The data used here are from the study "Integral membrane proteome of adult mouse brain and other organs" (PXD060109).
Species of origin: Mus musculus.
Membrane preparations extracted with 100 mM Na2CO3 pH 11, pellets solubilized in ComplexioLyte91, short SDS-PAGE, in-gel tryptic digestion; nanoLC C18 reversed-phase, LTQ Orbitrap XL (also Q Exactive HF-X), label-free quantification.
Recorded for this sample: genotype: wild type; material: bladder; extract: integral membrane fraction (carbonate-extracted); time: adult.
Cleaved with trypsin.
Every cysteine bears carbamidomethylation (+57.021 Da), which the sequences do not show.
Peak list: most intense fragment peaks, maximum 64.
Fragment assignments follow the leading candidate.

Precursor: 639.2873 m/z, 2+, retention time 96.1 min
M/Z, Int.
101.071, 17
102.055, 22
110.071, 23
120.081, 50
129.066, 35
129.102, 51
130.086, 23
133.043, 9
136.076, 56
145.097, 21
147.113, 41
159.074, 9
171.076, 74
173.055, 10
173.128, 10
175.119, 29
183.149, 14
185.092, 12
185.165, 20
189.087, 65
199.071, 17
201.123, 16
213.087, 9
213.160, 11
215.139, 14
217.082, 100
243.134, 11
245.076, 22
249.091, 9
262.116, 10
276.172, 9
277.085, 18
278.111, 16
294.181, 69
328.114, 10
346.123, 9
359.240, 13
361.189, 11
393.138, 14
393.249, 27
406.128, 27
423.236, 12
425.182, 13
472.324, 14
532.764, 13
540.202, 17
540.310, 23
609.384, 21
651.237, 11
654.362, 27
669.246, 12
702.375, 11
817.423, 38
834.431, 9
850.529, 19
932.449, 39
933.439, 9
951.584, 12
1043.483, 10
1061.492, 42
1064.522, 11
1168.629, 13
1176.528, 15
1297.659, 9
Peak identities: 217.082 -> b2, 294.181 -> y2, 189.087 -> a2, 136.076 -> imm Y, 129.102 -> y1-H2O, 120.081 -> imm F, 1061.492 -> y8, 147.113 -> y1, 932.449 -> y7, 817.423 -> y6, 654.362 -> y5, 393.249 -> y3, 130.086 -> y1-NH3, 245.076 -> int DE, 102.055 -> imm E, 199.071 -> b2-H2O, 278.111 -> int YN, 1176.528 -> y9, 393.138 -> int DYN, 425.182 -> int YNF, 361.189 -> int NFV, 1043.483 -> y8-H2O, 262.116 -> int NF, 328.114 -> b3-H2O, 276.172 -> y2-H2O, 346.123 -> b3
ID: TDEDYNFVFK
Estimated probability: 0.99
Modified residues: none
Formula: C59H80N12O20
Theoretical neutral mass: 1276.5612 Da
Precursor error: -0.9 ppm
Matched intensity: 56%
Backbone bonds with an ion: 8 of 9
Taxon: Mus musculus
Observed mass: 1276.560 Da
Order not fixed by the main ion series: N6-F7